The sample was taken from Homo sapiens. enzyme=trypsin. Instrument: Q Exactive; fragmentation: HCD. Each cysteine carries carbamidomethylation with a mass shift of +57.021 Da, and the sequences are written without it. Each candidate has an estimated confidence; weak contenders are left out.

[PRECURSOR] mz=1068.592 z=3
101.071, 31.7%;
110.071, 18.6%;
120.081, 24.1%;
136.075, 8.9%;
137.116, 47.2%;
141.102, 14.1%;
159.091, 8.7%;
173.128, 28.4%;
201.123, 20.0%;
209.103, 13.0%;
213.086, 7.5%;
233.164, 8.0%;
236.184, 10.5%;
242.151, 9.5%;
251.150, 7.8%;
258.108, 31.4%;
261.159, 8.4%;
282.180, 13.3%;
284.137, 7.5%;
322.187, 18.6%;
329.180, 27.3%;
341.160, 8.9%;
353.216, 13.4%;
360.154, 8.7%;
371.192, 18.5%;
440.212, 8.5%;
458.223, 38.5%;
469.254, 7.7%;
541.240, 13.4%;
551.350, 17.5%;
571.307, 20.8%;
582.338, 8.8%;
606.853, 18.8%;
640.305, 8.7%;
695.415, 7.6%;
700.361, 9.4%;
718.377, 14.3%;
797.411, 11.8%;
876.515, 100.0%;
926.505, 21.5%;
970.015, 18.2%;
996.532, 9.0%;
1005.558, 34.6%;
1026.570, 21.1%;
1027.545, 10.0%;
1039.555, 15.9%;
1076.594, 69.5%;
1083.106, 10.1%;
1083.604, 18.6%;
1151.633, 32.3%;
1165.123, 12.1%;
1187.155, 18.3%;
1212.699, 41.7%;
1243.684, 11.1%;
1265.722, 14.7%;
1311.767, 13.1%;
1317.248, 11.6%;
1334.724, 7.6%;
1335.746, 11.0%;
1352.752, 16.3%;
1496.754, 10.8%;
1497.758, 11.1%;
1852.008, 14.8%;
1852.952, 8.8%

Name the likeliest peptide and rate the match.
SLQELFLAHILSPWGAEVK[+8.0142]AEPVEVVAPR[+10.0083] [99%]

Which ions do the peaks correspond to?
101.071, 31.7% Imm-Q;
110.071, 18.6% Imm-H;
120.081, 24.1% Imm-F;
136.075, 8.9% n/a;
137.116, 47.2% n/a;
141.102, 14.1% n/a;
159.091, 8.7% Imm-W;
173.128, 28.4% a2;
201.123, 20.0% b2;
209.103, 13.0% int(AH);
213.086, 7.5% n/a;
233.164, 8.0% int(LF-CO);
236.184, 10.5% int(VK[+8.0142]);
242.151, 9.5% int(LQ);
251.150, 7.8% int(HI);
258.108, 31.4% int(QE);
261.159, 8.4% int(LF);
282.180, 13.3% y2;
284.137, 7.5% int(PW);
322.187, 18.6% int(LAH);
329.180, 27.3% b3;
341.160, 8.9% int(PWG);
353.216, 13.4% y3;
360.154, 8.7% n/a;
371.192, 18.5% int(LQE);
440.212, 8.5% b4-H2O;
458.223, 38.5% b4;
469.254, 7.7% int(FLAH);
541.240, 13.4% int(PWGAE);
551.350, 17.5% y5;
571.307, 20.8% b5;
582.338, 8.8% n/a;
606.853, 18.8% y11++;
640.305, 8.7% int(PWGAEV);
695.415, 7.6% n/a;
700.361, 9.4% b6-H2O;
718.377, 14.3% b6;
797.411, 11.8% n/a;
876.515, 100.0% y8;
926.505, 21.5% y17++;
970.015, 18.2% y18++;
996.532, 9.0% b18++;
1005.558, 34.6% y9;
1026.570, 21.1% y19++;
1027.545, 10.0% n/a;
1039.555, 15.9% b9;
1076.594, 69.5% y10;
1083.106, 10.1% y20++;
1083.604, 18.6% y20++ isotope;
1151.633, 32.3% y21++;
1165.123, 12.1% n/a;
1187.155, 18.3% y22++;
1212.699, 41.7% y11;
1243.684, 11.1% y23++;
1265.722, 14.7% b11;
1311.767, 13.1% y12;
1317.248, 11.6% n/a;
1334.724, 7.6% n/a;
1335.746, 11.0% n/a;
1352.752, 16.3% b12;
1496.754, 10.8% n/a;
1497.758, 11.1% n/a;
1852.008, 14.8% y17;
1852.952, 8.8% n/a

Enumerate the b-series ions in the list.
b2, b3, b4, b5, b6, b9, b11, b12 and b18.

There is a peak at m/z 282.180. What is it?
The ion observed at m/z 282.180 is y2. It represents the last 2 residues (PR), charge 1+.